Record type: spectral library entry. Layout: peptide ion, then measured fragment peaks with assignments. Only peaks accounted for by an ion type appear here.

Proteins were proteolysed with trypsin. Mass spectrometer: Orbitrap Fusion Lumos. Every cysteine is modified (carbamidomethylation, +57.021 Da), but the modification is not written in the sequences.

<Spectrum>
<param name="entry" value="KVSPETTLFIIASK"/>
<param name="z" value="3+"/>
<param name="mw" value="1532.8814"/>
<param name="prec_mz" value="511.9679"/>
<mz>129.1023 130.0862 147.1129 167.0816 185.0919 201.1237 211.1441 233.1649 234.1448 261.1600 305.1823 374.2445 418.2665 531.3512 541.2972 624.3346 642.3459 678.4183 703.4036 725.3832 743.3937 791.5018 856.4772 892.5461</mz>
<intensity>329 80 187 75 81 293 348 550 277 324 369 143 547 461 218 226 133 999 93 583 398 267 217 86</intensity>
<label>"y1-H2O" "y1-NH3" "y1" "int. SP-H2O" "int. SP" "y4-NH3(2+)" "b2-NH3" "int. LF-CO" "y2" "int. LF" "y3" "int. LFI" "y4" "y5" "b5" "b6-H2O" "b6" "y6" "y13(2+)" "b7-H2O" "b7" "y7" "b8" "y8"</label>
</Spectrum>
Assignment confidence: 0.99

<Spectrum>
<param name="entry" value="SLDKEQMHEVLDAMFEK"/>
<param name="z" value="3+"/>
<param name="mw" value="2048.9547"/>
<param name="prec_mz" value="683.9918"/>
<mz>173.1281 185.1642 201.1226 213.1595 229.1178 258.1441 276.1551 423.2223 554.2717 599.2781 625.2954 701.3396 740.3279 832.3846 853.4033 952.4641 969.4422 1081.5186 1098.4847 1218.5813 1425.6597 1496.6910 1849.8459</mz>
<intensity>999 205 360 164 152 282 171 300 281 120 327 153 285 270 356 237 351 342 660 278 750 272 373</intensity>
<label>"a2" "int. VL-CO" "b2" "int. VL" "int. LD" "y2-H2O" "y2" "y3" "y4" "b10(2+)" "y5" "b6" "y6" "b7" "y7" "y8" "b8" "y9" "b9" "y10" "b12" "b13" "y15"</label>
</Spectrum>
Assignment confidence: 0.99

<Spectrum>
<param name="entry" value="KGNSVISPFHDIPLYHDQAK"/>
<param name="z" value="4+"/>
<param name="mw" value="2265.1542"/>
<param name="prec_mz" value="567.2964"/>
<mz>201.1233 283.1404 366.1777 461.2362 468.2550 497.2165 598.2954 599.3452 610.3001 626.2985 668.3723 686.3813 754.3492 761.3589 874.4415 930.5023 971.4956 1067.5663 1084.5754 1133.5933 1165.5752 1182.5925 1199.6040 1267.6814 1278.6572 1295.6777 1336.6584 1483.7349 1505.8123 1580.7914 1667.8259 1780.9004 1920.9771</mz>
<intensity>90 139 84 175 73 108 344 69 93 83 83 176 71 354 123 194 999 79 102 649 125 866 146 129 69 406 236 90 77 198 217 153 103</intensity>
<label>"y2-NH3" "b3-NH3" "int. HDI" "y4" "b5-H2O" "int. PFHD" "y5" "b6" "int. PFHDI" "int. PLYHD" "b7-H2O" "b7" "int. PLYHDQ" "y6" "y7" "b9" "y8" "b10" "y9" "prec(2+)" "b11-NH3" "b11" "y10" "a12" "b12-NH3" "b12" "y11" "y12" "b14" "y13" "y14" "y15" "b17"</label>
</Spectrum>
Assignment confidence: 0.99

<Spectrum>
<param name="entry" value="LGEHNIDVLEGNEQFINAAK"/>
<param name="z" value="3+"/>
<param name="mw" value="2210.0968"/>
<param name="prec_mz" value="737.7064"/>
<mz>218.1503 403.2299 516.3151 551.2590 646.3514 663.3846 664.3487 774.4122 779.3693 791.4407 850.4376 878.4378 902.4659 991.5216 1074.5220 1091.5463 1220.5906</mz>
<intensity>103 313 284 232 246 248 179 116 798 225 278 999 95 157 158 247 163</intensity>
<label>"y2" "y4" "y5" "b5" "y6-NH3" "y6" "b6" "y7-NH3" "b7" "y7" "a8" "b8" "y8-H2O" "b9" "y10-NH3" "y10" "y11"</label>
</Spectrum>
Assignment confidence: 0.99

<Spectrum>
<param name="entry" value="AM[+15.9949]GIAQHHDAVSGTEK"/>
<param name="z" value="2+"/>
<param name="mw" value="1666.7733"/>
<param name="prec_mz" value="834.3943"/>
<mz>147.1125 155.0818 212.1017 219.0793 258.1448 276.1003 276.1556 377.2026 434.2234 503.2501 521.2567 688.3054 691.3668 790.3627 802.3959 806.3821 825.3967 925.4459 943.4521 984.4674 1080.5021 1147.5186 1279.5995</mz>
<intensity>438 199 210 433 530 656 438 259 520 292 999 432 550 925 527 863 358 446 957 379 798 475 564</intensity>
<label>"y1" "b2-CH4SO" "b3-CH4SO" "b2" "y2-H2O" "b3" "y2" "y3" "y4" "y5-H2O" "y5" "b14-NH3(2+)" "y7" "y15-NH3(2+)" "prec-CH4SO(2+)" "y8" "prec-H2O(2+)" "y9-H2O" "y9" "b10-CH4SO" "y10" "b11" "y12"</label>
</Spectrum>
Assignment confidence: 0.99